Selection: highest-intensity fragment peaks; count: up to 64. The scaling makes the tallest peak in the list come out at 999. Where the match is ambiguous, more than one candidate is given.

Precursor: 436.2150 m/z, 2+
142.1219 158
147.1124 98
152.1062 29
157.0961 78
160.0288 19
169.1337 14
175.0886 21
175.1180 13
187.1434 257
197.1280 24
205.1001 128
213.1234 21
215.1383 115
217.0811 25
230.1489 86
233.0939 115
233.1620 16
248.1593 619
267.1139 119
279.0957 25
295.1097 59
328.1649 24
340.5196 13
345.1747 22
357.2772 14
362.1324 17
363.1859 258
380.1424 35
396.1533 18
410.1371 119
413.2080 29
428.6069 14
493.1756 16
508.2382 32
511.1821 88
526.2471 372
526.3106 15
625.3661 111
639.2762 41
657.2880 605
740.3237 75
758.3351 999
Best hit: ITMYDTK [99%]
Modified residues: none | Molecular formula: C38H62N8O13S | Theoretical neutral mass: 870.4157 Da | Mass error: -0.3 ppm | Intensity explained: 88% | Backbone bonds with an ion: 6 of 6 | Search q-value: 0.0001 | Organism: Homo sapiens | Neutral mass: 870.415 Da | Order not shown by the fragments: none
What each peak is: {"147.1124": "y1", "187.1434": "a2", "197.1280": "b2-H2O", "205.1001": "int TM-CO", "215.1383": "b2", "217.0811": "int DT", "230.1489": "y2-H2O", "233.0939": "int TM", "248.1593": "y2", "267.1139": "int MY-CO", "279.0957": "int YD", "295.1097": "int MY", "328.1649": "b3-H2O", "345.1747": "y3-H2O", "362.1324": "int YDT-H2O", "363.1859": "y3", "380.1424": "int YDT", "410.1371": "int MYD", "508.2382": "y4-H2O", "511.1821": "int TMYD", "526.2471": "y4", "639.2762": "y5-H2O", "657.2880": "y5", "740.3237": "y6-H2O", "758.3351": "y6"}

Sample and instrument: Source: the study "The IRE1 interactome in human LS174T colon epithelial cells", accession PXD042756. organism=Homo sapiens. The sample: strain: LS174T; material: colon epithelial cell line. For digestion, trypsin was used. MS/MS acquired on Q Exactive. These are deconvoluted peaks, so an ion of higher charge, the precursor included, can appear at its 1+ m/z.